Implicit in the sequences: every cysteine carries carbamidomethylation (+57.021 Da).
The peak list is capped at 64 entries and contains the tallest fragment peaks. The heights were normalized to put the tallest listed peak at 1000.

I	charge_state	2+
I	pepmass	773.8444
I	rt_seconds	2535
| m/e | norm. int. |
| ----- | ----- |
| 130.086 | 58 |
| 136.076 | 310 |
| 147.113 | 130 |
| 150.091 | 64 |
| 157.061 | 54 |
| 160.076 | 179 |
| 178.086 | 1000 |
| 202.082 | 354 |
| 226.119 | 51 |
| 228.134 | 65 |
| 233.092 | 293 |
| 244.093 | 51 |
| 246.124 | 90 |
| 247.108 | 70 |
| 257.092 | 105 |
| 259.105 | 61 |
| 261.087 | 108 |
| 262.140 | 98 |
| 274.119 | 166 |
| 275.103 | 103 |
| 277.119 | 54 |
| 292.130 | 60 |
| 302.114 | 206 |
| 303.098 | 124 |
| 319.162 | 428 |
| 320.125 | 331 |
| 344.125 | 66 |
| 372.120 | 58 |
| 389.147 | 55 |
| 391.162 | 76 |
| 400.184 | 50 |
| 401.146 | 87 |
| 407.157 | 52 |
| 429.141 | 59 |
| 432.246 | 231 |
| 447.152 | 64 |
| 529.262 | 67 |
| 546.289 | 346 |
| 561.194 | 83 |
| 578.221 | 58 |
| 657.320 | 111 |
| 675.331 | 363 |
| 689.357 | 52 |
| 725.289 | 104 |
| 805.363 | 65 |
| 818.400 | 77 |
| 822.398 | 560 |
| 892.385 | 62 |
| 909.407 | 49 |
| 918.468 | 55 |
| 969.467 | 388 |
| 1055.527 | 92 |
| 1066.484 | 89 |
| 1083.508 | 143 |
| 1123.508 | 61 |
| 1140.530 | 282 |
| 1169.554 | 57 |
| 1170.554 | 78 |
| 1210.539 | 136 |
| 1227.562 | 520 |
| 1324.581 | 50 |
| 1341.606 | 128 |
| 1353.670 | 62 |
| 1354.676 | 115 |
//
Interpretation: [Acetyl]-YNSGNFFENLGDK 40%
Observed mass: 1545.674 Da
Identified fragments: y(1)-NH3 (130.09); imm. Y (136.08); y(1) (147.11); a(1) (178.09); int(NS) (202.08); int(NL) (228.13); int(EN) (244.09); int(NSG) (259.11); y(2) (262.14); int(FE) (277.12); a(2) (292.13); b(2)-H2O (302.11); b(2)-NH3 (303.10); y(3) (319.16); b(2) (320.13); b(3)-H2O (389.15); int(FEN) (391.16); int(NLGD) (400.18); b(3) (407.16); y(4) (432.25); b(4)-NH3 (447.15); y(5)-NH3 (529.26); y(5) (546.29); b(5)-NH3 (561.19); b(5) (578.22); y(6)-H2O (657.32); y(6) (675.33); b(6) (725.29); y(7) (822.40); y(8) (969.47); y(9)-NH3 (1066.48); y(9) (1083.51); y(10)-NH3 (1123.51); y(10) (1140.53); y(11) (1227.56); y(12)-NH3 (1324.58); y(12) (1341.61)

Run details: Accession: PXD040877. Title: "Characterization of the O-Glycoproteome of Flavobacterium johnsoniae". Biological source: Flavobacterium johnsoniae UW101. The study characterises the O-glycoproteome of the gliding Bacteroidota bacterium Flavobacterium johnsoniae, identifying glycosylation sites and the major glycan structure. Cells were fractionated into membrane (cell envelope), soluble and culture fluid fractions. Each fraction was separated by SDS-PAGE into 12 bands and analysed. Sample details: strain: UW101; extract: SDS-PAGE gel bands, trypsin digest. The proteins were cleaved with trypsin. The data come from Orbitrap Fusion Lumos.